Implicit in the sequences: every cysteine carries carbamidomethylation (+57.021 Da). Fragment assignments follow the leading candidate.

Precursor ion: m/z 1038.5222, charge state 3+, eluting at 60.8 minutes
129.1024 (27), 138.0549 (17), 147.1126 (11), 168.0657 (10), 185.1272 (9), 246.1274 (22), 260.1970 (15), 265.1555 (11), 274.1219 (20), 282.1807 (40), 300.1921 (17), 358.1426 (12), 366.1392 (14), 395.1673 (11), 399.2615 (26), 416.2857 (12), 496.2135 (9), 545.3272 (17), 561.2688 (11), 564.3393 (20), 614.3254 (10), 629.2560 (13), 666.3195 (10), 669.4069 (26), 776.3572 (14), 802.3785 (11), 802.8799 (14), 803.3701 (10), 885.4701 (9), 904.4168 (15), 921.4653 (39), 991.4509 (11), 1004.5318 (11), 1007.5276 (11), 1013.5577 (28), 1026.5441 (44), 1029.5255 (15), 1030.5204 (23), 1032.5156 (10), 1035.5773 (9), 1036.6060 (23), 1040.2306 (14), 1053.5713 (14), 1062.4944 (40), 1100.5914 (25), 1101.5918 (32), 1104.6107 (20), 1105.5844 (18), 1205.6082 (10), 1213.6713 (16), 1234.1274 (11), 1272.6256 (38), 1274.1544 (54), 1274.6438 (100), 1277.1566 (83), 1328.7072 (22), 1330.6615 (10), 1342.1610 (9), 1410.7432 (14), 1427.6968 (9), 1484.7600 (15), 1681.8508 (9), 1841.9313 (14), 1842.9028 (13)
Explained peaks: 147.1126 is y1; 260.1970 is y2; 416.2857 is y4; 545.3272 is y5; 1013.5577 is y9; 1100.5914 is y10; 1213.6713 is y11; 1328.7072 is y12; 1841.9313 is y17; 921.4653 is y17++; 1026.5441 is y19++; 1105.5844 is y21++; 1277.1566 is y25++; 561.2688 is b5; 776.3572 is b8; 904.4168 is b9; 991.4509 is b10; 1062.4944 is b11; 1272.6256 is b13; 1427.6968 is b28++; 129.1024 is y1-H2O; 399.2615 is y4-NH3; 1410.7432 is y13-NH3; 1032.5156 is precursor-H2O+++; 282.1807 is internal-APL; 358.1426 is internal-PME; 629.2560 is internal-PMEGVD; 1101.5918 is y10 13C
Ranked matches:
1. MKATESGAQSAPLPMEGVDISPKQDEGVLK - 90%
Mods: none; Elemental formula: C132H221N35O47S2; Precursor error: +0.9 ppm; Matched intensity: 51%; Bonds covered: 14 of 29; Protein: Peptidyl-prolyl cis-trans isomerase FKBP4 (FKBP4, Q02790); Position in protein: 6-35

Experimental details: The biological source of the sample is Homo sapiens. Experimental condition: extract: whole proteome; method: triplex SILAC (light/medium/heavy), basic reversed-phase fractionation, Q Exactive; silac mix: light DMSO, medium lenalidomide 1 uM, heavy lenalidomide 10 uM; fraction: 02. The peptide ions were fragmented by HCD.